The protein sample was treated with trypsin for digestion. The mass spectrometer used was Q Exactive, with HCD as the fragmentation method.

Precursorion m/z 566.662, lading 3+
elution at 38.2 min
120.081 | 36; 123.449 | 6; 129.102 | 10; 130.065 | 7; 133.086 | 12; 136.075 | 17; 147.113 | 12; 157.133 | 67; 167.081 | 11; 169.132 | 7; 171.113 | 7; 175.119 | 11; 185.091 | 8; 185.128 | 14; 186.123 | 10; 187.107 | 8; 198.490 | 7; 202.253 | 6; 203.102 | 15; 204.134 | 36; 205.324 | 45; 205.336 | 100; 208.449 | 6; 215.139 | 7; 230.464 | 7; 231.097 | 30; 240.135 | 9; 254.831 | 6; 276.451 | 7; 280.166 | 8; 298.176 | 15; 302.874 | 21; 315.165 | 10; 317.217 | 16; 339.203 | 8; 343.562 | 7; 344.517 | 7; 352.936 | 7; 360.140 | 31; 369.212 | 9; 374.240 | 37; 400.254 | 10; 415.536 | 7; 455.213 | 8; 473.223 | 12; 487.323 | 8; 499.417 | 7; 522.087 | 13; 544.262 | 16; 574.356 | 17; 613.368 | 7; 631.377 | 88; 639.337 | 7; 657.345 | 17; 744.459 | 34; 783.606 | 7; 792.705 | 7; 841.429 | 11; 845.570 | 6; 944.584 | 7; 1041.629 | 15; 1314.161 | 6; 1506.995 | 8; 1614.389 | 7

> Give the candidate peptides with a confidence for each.
AITQ[Deamidated]ELPSLLGSIGLGK (95%)

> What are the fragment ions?
147.113 [y1 +K], 204.134 [y2 +G], 317.217 [y3 +L], 374.240 [y4 +G], 487.323 [y5 +I], 574.356 [y6 +S], 631.377 [y7 +G], 744.459 [y8 +L], 944.584 [y10 +SL], 1041.629 [y11 +P], 185.128 [b2 +AI], 544.262 [b5 +TQ[Deamidated]E], 657.345 [b6 +L], 841.429 [b8 +PS], 129.102 [y1-H2O], 186.123 [y2-H2O], 187.107 [y2-NH3], 613.368 [y7-H2O], 639.337 [b6-H2O], 157.133 [a2], 167.081 [int PS-H2O], 171.113 [int LG], 185.091 [int PS], 203.102 [int TQ[Deamidated]-CO], 215.139 [int IT], 231.097 [int TQ[Deamidated]], 280.166 [int LPS-H2O], 298.176 [int LPS], 315.165 [int GSIG], 360.140 [int TQ[Deamidated]E], 473.223 [int ITQ[Deamidated]E]

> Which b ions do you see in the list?
b2, b5, b6 and b8.

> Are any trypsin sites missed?
No missed sites.